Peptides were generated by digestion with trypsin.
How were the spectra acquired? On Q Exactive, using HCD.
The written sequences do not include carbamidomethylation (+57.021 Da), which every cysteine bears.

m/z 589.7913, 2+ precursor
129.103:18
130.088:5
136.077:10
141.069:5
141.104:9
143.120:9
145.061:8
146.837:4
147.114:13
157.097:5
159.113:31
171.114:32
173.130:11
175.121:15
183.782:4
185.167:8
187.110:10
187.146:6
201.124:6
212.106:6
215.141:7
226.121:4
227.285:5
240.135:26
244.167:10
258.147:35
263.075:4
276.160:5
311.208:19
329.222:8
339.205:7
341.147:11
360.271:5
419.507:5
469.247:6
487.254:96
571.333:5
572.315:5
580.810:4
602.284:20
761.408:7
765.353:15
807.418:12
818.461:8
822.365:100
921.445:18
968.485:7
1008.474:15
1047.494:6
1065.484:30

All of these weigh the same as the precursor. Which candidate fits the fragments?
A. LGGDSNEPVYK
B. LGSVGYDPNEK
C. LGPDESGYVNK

Candidate B, LGSVGYDPNEK.

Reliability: 99%
Assigned peaks:
y1 147.114
y2 276.160
y4 487.254
y5 602.284
y6 765.353
y7 822.365
y8 921.445
y9 1008.474
y10 1065.484
b2 171.114
b3 258.147
y1-H2O 129.103
y1-NH3 130.088
y4-H2O 469.247
y10-H2O 1047.494
b3-H2O 240.135
b4-H2O 339.205
a2 143.120
internal GS 145.061
internal VG 157.097
internal SV-CO 159.113
internal SV 187.110
internal PN 212.106
internal PNE 341.147
imm. Y 136.077